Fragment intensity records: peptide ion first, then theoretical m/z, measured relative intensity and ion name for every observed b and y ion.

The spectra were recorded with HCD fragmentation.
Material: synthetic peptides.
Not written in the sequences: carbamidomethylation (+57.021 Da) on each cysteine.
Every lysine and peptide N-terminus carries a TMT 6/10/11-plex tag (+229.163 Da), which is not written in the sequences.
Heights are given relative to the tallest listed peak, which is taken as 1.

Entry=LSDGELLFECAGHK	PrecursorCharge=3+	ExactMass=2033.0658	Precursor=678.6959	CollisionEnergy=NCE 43
m/z	rel_int	Annotation
257.171	0.210	y2 2+
285.682	0.090	y3 2+
321.200	0.040	y4 2+
343.254	0.120	b1
376.276	0.610	y1
401.216	0.040	y5 2+
430.286	0.050	b2
465.737	0.010	y6 2+
513.335	0.220	y2
539.271	0.020	y7 2+
545.313	0.290	b3
570.356	0.300	y3
602.335	0.150	b4
641.393	0.180	y4
731.377	1.000	b5
801.424	0.120	y5
844.461	0.640	b6
930.466	0.050	y6
957.545	0.230	b7
1077.535	0.040	y7
1104.614	0.030	b8
1233.656	0.020	b9

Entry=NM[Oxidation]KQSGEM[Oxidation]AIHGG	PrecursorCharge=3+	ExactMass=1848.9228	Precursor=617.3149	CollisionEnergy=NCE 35
m/z	rel_int	Annotation
133.061	0.021	y2
270.120	1.000	y3
344.213	0.042	b1
383.204	0.042	y4
424.757	0.042	b3 2+
454.241	0.021	y5
488.786	0.095	b4 2+
491.249	0.011	b2
532.302	0.074	b5 2+
560.813	0.063	b6 2+
601.276	0.011	y6
625.334	0.368	b7 2+
680.348	0.021	y11 2+
698.852	0.337	b8 2+
734.370	0.495	b9 2+
790.912	0.189	b10 2+
1359.689	0.011	y11

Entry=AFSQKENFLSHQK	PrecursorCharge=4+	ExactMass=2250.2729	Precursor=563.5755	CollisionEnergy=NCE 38
m/z	rel_int	Annotation
252.671	0.010	y2 2+
301.207	0.100	b1
321.200	0.480	y3 2+
364.716	0.160	y4 2+
376.276	0.720	y1
421.258	0.040	y5 2+
448.276	0.100	b2
494.793	0.020	y6 2+
504.334	1.000	y2
510.816	0.350	b5 2+
530.312	0.010	y9 3+
535.308	0.070	b3
551.814	0.020	y7 2+
575.337	0.400	b6 2+
583.323	0.020	b11 3+
626.009	0.030	b12 3+
632.359	0.950	b7 2+
641.393	0.250	y3
651.032	0.010	y12 3+
663.366	0.040	b4
705.893	0.570	b8 2+
728.425	0.300	y4
762.435	0.260	b9 2+
805.951	0.230	b10 2+
841.509	0.040	y5
874.480	0.020	b11 2+

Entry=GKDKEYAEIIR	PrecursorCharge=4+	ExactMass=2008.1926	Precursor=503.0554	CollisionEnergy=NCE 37
m/z	rel_int	Annotation
175.119	0.540	y1
288.203	0.030	y2
322.728	0.020	b2 2+
372.916	0.030	b4 3+
380.242	0.370	b3 2+
401.287	0.140	y3
415.931	0.180	b5 3+
470.285	0.100	b6 3+
493.964	0.190	b7 3+
530.330	0.060	y4
536.978	1.000	b8 3+
574.673	0.350	b9 3+
575.010	0.350	y10 3+
601.367	0.100	y5
612.368	0.290	b10 3+
623.392	0.020	b5 2+
625.869	0.300	y8 2+
683.382	0.030	y9 2+
704.924	0.030	b6 2+
740.442	0.040	b7 2+
759.477	0.020	b3
764.430	0.120	y6
804.964	0.330	b8 2+
861.506	0.070	b9 2+
862.011	0.080	y10 2+
893.473	0.040	y7

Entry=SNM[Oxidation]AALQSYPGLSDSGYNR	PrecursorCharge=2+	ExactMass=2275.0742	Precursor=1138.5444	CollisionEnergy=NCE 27
m/z	rel_int	Annotation
175.119	0.102	y1
317.202	0.085	b1
431.245	0.051	b2
509.247	0.051	y4
578.281	0.068	b3
596.279	1.000	y5
649.318	0.085	b4
711.306	0.034	y6
720.355	0.186	b5
798.338	0.169	y7
833.439	0.186	b6
961.497	0.186	b7
968.443	0.051	y9
1048.529	0.153	b8
1065.496	0.678	y10
1211.593	0.254	b9
1228.559	0.068	y11
1315.591	0.153	y12
1443.650	0.085	y13
1556.734	0.068	y14
1627.771	0.051	y15
1680.810	0.119	b14

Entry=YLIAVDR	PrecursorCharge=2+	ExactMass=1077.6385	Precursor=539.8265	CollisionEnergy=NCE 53
m/z	rel_int	Annotation
175.119	1.000	y1
290.146	0.070	y2
389.214	0.040	y3
393.234	0.850	b1
460.251	0.060	y4
506.318	0.710	b2
573.336	0.030	y5
619.402	0.220	b3
686.420	0.020	y6
690.439	0.060	b4

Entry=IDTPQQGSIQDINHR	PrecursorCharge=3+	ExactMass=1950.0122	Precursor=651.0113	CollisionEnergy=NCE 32
m/z	rel_int	Annotation
175.119	0.120	y1
270.156	0.030	y4 2+
312.178	0.070	y2
327.670	0.020	y5 2+
343.254	0.040	b1
391.699	0.080	y6 2+
426.221	0.140	y3
448.241	0.110	y7 2+
458.281	0.210	b2
491.757	0.040	y8 2+
520.268	0.110	y9 2+
539.305	0.240	y4
559.329	1.000	b3
584.297	0.030	y10 2+
654.332	0.340	y5
656.382	0.020	b4
696.853	0.030	y12 2+
747.376	0.020	y13 2+
782.390	0.620	y6
784.440	0.490	b5
895.474	0.220	y7
912.499	0.100	b6
969.520	0.060	b7
982.506	0.180	y8
1039.528	0.560	y9
1056.552	0.120	b8
1167.587	0.170	y10
1169.636	0.050	b9
1295.645	0.020	y11
1412.722	0.010	b11

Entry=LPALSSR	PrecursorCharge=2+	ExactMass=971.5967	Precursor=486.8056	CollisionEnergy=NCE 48
m/z	rel_int	Annotation
175.119	0.840	y1
262.151	0.170	y2
343.254	1.000	b1
349.183	0.150	y3
440.307	0.210	b2
462.267	0.120	y4
511.344	0.700	b3
533.304	0.140	y5
624.428	0.110	b4
630.357	0.550	y6
711.460	0.020	b5

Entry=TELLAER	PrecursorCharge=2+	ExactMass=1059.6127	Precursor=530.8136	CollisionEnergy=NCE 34
m/z	rel_int	Annotation
175.119	1.000	y1
304.162	0.040	y2
331.218	0.100	b1
375.199	0.050	y3
460.260	0.230	b2
488.283	0.050	y4
573.345	0.360	b3
601.367	0.160	y5
686.429	0.350	b4
730.409	0.090	y6
757.466	0.300	b5
886.508	0.260	b6

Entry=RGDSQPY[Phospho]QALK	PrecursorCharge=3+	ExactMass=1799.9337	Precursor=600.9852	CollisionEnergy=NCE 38
m/z	rel_int	Annotation
245.184	0.020	y2 2+
279.664	0.490	b3 2+
323.180	0.190	b4 2+
376.276	0.510	y1
386.271	0.030	b1
387.209	1.000	b5 2+
435.735	0.240	b6 2+
489.360	0.380	y2
514.773	0.350	y6 2+
557.250	0.190	b7 2+
558.320	0.110	b3
560.397	0.390	y3
621.279	0.180	b8 2+
645.352	0.060	b4
656.798	0.080	b9 2+
688.456	0.250	y4
773.410	0.260	b5
931.485	0.060	y5
1028.538	0.260	y6
1243.629	0.040	y8

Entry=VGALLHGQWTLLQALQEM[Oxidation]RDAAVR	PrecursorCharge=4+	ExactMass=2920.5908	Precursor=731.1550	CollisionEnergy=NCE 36
m/z	rel_int	Annotation
175.119	0.230	y1
274.187	0.010	y2
329.239	0.040	b1
344.198	0.010	y6 2+
345.224	0.020	y3
386.260	0.020	b2
410.766	0.310	b6 2+
416.262	0.260	y4
417.716	0.040	y7 2+
439.276	0.320	b7 2+
457.297	0.190	b3
503.306	0.500	b8 2+
531.289	0.030	y5
570.381	0.650	b4
596.345	0.110	b9 2+
602.809	0.010	y10 2+
646.869	0.100	b10 2+
683.465	1.000	b5
687.390	0.010	y6
702.357	0.070	y12 2+
703.411	0.130	b11 2+
747.052	0.070	y19 3+
758.899	0.080	y13 2+
759.953	0.080	b12 2+
815.441	0.110	y14 2+
820.524	0.080	b6
823.983	0.060	b13 2+
859.501	0.070	b14 2+
865.965	0.170	y15 2+
877.546	0.040	b7
916.500	0.010	b23 3+
959.004	0.160	y16 2+
1005.604	0.020	b8
1023.033	0.060	y17 2+
1051.544	0.210	y18 2+
1120.074	0.030	y19 2+

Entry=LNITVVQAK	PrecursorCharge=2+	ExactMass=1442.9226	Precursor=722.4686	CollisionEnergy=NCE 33
m/z	rel_int	Annotation
343.254	1.000	b1
376.276	0.783	y1
447.313	0.623	y2
457.297	0.985	b2
570.381	0.522	b3
575.371	0.638	y3
671.429	0.580	b4
674.440	0.725	y4
770.497	0.478	b5
773.508	0.304	y5
869.566	0.377	b6
874.556	0.507	y6
987.640	0.101	y7
997.624	0.203	b7
1068.661	0.101	b8
1101.683	0.246	y8

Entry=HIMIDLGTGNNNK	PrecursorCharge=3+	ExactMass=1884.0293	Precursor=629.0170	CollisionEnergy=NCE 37
m/z	rel_int	Annotation
240.660	0.090	b2 2+
306.180	0.190	b3 2+
362.723	0.100	b4 2+
367.229	0.610	b1
376.276	0.630	y1
420.236	0.880	b5 2+
476.778	0.050	b6 2+
480.313	0.720	b2
490.319	0.410	y2
505.289	0.090	b7 2+
604.362	0.310	y3
611.354	0.750	b3
718.405	0.190	y4
724.438	0.200	b4
775.426	0.240	y5
839.465	1.000	b5
876.474	0.100	y6
933.495	0.140	y7
952.549	0.130	b6
1009.570	0.150	b7